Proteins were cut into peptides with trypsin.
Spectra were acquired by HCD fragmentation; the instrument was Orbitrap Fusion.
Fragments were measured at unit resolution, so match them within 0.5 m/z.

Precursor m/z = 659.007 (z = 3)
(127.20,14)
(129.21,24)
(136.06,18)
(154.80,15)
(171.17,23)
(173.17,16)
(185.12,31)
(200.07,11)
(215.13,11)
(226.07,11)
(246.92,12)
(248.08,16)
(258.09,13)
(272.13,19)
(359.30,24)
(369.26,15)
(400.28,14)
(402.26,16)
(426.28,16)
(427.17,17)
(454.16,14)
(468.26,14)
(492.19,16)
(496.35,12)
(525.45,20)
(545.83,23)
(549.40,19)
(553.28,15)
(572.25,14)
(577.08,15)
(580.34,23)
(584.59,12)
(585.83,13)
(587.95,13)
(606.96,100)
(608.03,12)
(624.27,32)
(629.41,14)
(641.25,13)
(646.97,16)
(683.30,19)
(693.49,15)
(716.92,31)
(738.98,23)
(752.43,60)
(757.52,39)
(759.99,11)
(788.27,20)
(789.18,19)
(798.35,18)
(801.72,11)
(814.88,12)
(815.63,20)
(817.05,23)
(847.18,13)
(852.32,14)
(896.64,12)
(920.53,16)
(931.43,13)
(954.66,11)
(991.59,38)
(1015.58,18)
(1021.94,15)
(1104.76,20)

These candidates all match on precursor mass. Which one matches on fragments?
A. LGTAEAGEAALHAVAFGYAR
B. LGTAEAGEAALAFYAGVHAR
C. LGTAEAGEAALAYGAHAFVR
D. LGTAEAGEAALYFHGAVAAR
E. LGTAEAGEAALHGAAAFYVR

C, namely LGTAEAGEAALAYGAHAFVR.

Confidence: almost certain, 99%
Fragment matches:
752.43 → y15++
757.52 → y7
991.59 → y9
624.27 → y12++
716.92 → y14++
171.17 → b2
817.05 → y16++
1104.76 → y10
272.13 → b3
136.06 → Y immonium
920.53 → y8
369.26 → y10+++
629.41 → y5
931.43 → y19++
246.92 → y4++